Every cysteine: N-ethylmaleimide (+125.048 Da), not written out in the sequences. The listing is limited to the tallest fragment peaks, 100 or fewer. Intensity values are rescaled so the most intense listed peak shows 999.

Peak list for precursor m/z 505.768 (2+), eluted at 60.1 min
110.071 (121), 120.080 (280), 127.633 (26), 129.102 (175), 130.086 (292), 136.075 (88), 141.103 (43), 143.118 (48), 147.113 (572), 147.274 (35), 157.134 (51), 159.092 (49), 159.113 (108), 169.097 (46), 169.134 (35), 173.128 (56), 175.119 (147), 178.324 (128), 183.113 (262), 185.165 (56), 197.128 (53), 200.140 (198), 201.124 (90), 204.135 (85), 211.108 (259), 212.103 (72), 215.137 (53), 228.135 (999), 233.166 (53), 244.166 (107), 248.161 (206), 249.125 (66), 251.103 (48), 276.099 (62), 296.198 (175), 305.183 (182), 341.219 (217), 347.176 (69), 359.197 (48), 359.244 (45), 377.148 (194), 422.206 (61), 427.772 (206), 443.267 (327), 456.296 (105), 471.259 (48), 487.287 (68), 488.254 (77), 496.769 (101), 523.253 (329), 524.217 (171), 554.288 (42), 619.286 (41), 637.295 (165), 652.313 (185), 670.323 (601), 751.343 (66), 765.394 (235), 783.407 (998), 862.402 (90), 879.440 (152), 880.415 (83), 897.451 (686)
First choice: LNLFTGW[+31.9898]K - 0.90
Chemical formula: C48H71N11O13; Monoisotopic mass: 1009.5233 Da; Neutral mass: 1009.521 Da; Order not fixed by the main ion series: G6-W7
Peaks accounted for: F immonium at 120.080, y1-H2O at 129.102, y1-NH3 at 130.086, y1 at 147.113, W immonium at 159.092, a2 at 200.140, b2-NH3 at 211.108, b2 at 228.135, FT internal at 249.125, GW[+31.9898] internal at 276.099, b3 at 341.219, TGW[+31.9898] internal at 377.148, y3 at 422.206, b4-NH3 at 471.259, prec-H2O++ at 496.769, y4 at 523.253, FTGW[+31.9898] internal at 524.217, y5-H2O at 652.313, y5 at 670.323, y6-H2O at 765.394, y6 at 783.407, y7-H2O at 879.440, y7-NH3 at 880.415, y7 at 897.451

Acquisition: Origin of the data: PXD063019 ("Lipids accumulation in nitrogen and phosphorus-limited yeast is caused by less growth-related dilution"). The study's record names Yarrowia lipolytica and Rhodotorula toruloides. The sample: strain: IFO0880; material: cells; method: label-free data-dependent acquisition, Orbitrap Fusion Lumos. The protein sample was treated with trypsin for digestion. Spectra were acquired by HCD fragmentation.